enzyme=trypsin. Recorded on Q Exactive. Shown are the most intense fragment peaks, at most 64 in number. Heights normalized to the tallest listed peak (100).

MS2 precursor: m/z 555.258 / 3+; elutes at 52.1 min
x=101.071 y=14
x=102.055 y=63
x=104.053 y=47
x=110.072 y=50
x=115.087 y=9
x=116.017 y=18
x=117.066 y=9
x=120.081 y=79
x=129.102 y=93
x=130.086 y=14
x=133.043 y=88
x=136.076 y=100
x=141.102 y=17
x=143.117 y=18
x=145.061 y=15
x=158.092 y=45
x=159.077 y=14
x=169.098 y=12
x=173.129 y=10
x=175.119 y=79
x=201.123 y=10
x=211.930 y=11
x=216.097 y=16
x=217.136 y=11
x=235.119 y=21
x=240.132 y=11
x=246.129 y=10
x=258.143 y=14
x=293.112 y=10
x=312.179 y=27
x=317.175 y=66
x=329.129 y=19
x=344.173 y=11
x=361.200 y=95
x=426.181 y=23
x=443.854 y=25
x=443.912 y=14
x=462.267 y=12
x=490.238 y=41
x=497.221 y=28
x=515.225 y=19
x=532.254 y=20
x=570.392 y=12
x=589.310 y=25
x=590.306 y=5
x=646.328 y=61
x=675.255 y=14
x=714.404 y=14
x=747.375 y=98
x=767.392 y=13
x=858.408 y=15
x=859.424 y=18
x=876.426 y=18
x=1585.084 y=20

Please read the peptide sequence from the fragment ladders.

Precursor at m/z 555.258 and 3+, hence neutral mass 1662.752 Da.

y ions read from the C-terminal end; the starting point is water plus a proton (19.018):
y1 175.119: +156.101 = R
y2 361.200: +186.081 = W
y3 490.238: +129.038 = E
y4 589.310: +99.072 = V
y5 646.328: +57.018 = G
y6 747.375: +101.047 = T
y7 876.426: +129.051 = E
Mass difference, last y ion to MH+: 787.33 = residues left unassigned

From the N-terminus, the b series, with one proton (1.007) as its origin:
b2 169.098: +168.091 = a gap, perhaps A + P
b3 329.129: +160.031 = C(+57.02)
b 515.225: +186.096 = a gap, perhaps W, or S + V
b 675.255: +160.030 = C(+57.02)

From b 675.255, y 876.426 and the neutral mass: 113.09 = L/I

Combined: (168.091 Da)C(+57.02)(186.096 Da)C(+57.02)LETGVEWR. These steps give only the mass of each gap. L = Leu or Ile.

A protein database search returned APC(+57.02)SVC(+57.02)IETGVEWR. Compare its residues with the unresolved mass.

AP accounts for the 168.091 gap (calc. 168.090).
SV accounts for the 186.096 gap (calc. 186.100).
Its calculated mass is 1662.749 Da, and the precursor gives 1662.752.

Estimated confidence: 0.99
Identified fragments: 102.06 (immonium E), 133.04 (immonium C(cam)), 141.10 (a2+), 158.09 (y1-NH3+), 169.10 (b2+), 175.12 (y1+), 258.14 (int TGV), 329.13 (b3+), 344.17 (y2-NH3+), 361.20 (y2+), 490.24 (y3+), 497.22 (b5-H2O+), 515.23 (b5+), 589.31 (y4+), 646.33 (y5+), 675.26 (b6+), 747.38 (y6+), 858.41 (y7-H2O+), 876.43 (y7+)